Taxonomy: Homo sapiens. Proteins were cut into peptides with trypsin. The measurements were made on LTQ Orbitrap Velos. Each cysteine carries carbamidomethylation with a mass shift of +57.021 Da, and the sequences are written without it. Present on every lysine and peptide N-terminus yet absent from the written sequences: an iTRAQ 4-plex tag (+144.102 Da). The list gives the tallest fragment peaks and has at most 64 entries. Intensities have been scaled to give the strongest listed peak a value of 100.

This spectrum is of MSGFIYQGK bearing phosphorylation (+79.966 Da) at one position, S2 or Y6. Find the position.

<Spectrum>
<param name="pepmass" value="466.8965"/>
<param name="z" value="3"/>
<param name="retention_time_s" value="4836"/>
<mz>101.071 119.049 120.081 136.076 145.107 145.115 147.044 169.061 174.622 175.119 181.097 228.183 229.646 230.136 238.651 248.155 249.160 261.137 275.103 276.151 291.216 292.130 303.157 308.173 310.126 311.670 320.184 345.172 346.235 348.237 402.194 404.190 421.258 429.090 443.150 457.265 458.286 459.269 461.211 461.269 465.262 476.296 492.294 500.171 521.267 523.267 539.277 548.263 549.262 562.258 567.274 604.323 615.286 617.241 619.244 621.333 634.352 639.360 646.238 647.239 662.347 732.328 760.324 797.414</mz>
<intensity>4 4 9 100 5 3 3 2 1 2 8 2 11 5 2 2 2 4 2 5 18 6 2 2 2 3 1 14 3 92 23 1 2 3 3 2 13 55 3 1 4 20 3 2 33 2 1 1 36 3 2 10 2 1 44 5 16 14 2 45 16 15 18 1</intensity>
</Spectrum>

site: S2 | peptide: MS[Phospho]GFIYQGK. Checked against y4 at 639.360, b4 at 647.239 and b5 at 760.324: S2 fits, no fit for Y6.

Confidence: 99%
Annotation:
Imm-Q 101.071
Imm-F 120.081
Imm-Y 136.076
y2 2+ 174.622
y3-NH3 2+ 230.136
y3 2+ 238.651
a1 248.155
b1 276.151
y1 291.216
internal-YQ 292.130
y4-NH3 2+ 311.670
y4 2+ 320.184
b2-H3PO4 345.172
y2 348.237
b3-H3PO4 402.194
b2 443.150
y3-H2O 458.286
y3-NH3 459.269
y3 476.296
b3 500.171
b4-H3PO4 549.262
a4 619.244
y4 639.360
b4 647.239
b5-H3PO4 662.347
a5 732.328
b5 760.324